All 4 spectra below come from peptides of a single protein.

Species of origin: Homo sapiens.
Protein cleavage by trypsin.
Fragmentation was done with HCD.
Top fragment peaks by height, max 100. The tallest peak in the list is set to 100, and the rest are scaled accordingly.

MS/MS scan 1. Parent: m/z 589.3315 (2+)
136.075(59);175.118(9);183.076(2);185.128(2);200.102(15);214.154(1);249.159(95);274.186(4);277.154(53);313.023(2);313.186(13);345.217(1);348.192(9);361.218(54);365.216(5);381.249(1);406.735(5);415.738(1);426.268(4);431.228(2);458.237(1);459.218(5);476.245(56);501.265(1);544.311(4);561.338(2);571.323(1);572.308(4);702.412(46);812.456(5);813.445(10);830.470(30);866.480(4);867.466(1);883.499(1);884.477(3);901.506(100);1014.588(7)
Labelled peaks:
m/z 175.118: y1
m/z 274.186: y2
m/z 361.218: y3
m/z 830.470: y7
m/z 415.738: y7 2+
m/z 901.506: y8
m/z 1014.588: y9
m/z 277.154: b2
m/z 348.192: b3
m/z 476.245: b4
m/z 702.412: b6
m/z 812.456: y7-H2O
m/z 813.445: y7-NH3
m/z 406.735: y7-H2O 2+
m/z 883.499: y8-H2O
m/z 884.477: y8-NH3
m/z 458.237: b4-H2O
m/z 459.218: b4-NH3
m/z 571.323: b5-H2O
m/z 572.308: b5-NH3
m/z 249.159: a2
m/z 185.128: int LA
m/z 200.102: int AQ
m/z 313.186: int LAQ
m/z 426.268: int LAQL
m/z 136.075: imm(Y)
Match: YLAQLLN[Deamidated]SVR
Confidence: almost certain

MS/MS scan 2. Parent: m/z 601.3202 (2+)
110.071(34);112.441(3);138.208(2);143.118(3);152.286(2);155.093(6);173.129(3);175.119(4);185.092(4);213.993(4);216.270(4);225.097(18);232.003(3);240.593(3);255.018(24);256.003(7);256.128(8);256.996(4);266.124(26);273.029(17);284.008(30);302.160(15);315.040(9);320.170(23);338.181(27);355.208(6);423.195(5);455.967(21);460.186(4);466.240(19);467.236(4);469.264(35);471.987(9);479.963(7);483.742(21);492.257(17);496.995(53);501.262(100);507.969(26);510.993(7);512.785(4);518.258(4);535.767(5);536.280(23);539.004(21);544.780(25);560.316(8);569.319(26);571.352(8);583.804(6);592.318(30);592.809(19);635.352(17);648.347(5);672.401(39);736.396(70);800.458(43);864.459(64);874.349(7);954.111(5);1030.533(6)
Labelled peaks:
m/z 175.119: y1
m/z 423.195: y3
m/z 536.280: y4
m/z 635.352: y5
m/z 736.396: y6
m/z 864.459: y7
m/z 501.262: y8 2+
m/z 544.780: y9 2+
m/z 338.181: b3
m/z 466.240: b4
m/z 571.352: y5-CH4SO
m/z 672.401: y6-CH4SO
m/z 800.458: y7-CH4SO
m/z 469.264: y8-CH4SO 2+
m/z 492.257: y8-H2O 2+
m/z 535.767: y9-H2O 2+
m/z 320.170: b3-H2O
m/z 648.347: b6-H2O
m/z 173.129: a2
m/z 569.319: precursor-CH4SO 2+
m/z 592.318: precursor-H2O 2+
m/z 592.809: precursor-NH3 2+
m/z 225.097: int SH
m/z 266.124: int HQ
m/z 110.071: imm(H)
Match: LSHQTVLM[Oxidation]TR
Confidence: almost certain

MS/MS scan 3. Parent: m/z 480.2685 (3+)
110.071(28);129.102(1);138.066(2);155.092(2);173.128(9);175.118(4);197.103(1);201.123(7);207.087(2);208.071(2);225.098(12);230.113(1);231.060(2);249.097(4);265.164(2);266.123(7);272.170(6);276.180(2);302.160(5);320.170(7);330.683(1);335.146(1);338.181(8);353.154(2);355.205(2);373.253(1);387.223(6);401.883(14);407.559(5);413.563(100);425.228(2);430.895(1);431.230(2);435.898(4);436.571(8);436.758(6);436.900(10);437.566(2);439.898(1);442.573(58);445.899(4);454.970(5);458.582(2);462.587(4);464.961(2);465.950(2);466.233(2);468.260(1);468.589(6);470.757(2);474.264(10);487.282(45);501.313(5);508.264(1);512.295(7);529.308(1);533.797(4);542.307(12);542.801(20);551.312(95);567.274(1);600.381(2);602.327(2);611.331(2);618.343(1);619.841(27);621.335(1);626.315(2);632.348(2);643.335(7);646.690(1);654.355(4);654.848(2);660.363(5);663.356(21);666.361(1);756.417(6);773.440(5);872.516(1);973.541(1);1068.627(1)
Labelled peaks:
m/z 175.118: y1
m/z 272.170: y2
m/z 265.164: y4 2+
m/z 660.363: y5
m/z 330.683: y5 2+
m/z 773.440: y6
m/z 387.223: y6 2+
m/z 872.516: y7
m/z 436.758: y7 2+
m/z 487.282: y8 2+
m/z 551.312: y9 2+
m/z 619.841: y10 2+
m/z 413.563: y10 3+
m/z 663.356: y11 2+
m/z 442.573: y11 3+
m/z 201.123: b2
m/z 338.181: b3
m/z 666.361: b6
m/z 512.295: y4-NH3
m/z 643.335: y5-NH3
m/z 756.417: y6-NH3
m/z 542.307: y9-H2O 2+
m/z 542.801: y9-NH3 2+
m/z 611.331: y10-NH3 2+
m/z 654.355: y11-H2O 2+
m/z 654.848: y11-NH3 2+
m/z 320.170: b3-H2O
m/z 173.128: a2
m/z 474.264: precursor-H2O 3+
m/z 197.103: int SH-CO
m/z 207.087: int SH-H2O
m/z 225.098: int SH
m/z 230.113: int QT
m/z 266.123: int HQ
m/z 335.146: int SHQ-H2O
m/z 353.154: int SHQ
m/z 355.205: int TRP
m/z 110.071: imm(H)
Match: LSHQTVLMTRPR
Confidence: almost certain

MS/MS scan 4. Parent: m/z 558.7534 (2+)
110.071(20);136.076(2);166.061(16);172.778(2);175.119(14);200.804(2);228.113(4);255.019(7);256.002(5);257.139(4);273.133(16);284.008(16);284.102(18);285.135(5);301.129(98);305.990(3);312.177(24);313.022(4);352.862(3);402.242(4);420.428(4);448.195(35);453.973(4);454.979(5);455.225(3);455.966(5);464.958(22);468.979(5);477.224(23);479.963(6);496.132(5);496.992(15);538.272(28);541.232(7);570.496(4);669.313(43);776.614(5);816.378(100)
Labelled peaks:
m/z 175.119: y1
m/z 312.177: y2
m/z 538.272: y4
m/z 669.313: y5
m/z 816.378: y6
m/z 477.224: y7 2+
m/z 301.129: b2
m/z 448.195: b3
m/z 273.133: a2
m/z 257.139: int HF-CO
m/z 285.135: int HF
m/z 110.071: imm(H)
m/z 136.076: imm(Y)
Match: YHFMPEHR
Confidence: almost certain

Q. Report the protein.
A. Kelch-like protein 28 (KLHL28, Q9NXS3).

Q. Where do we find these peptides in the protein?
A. YLAQLLNSVR (216-225), YHFMPEHR (260-267), LSHQTVLMTR (268-277), LSHQTVLMTRPR (268-279).

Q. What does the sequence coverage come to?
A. Coverage 5% (30/571 residues).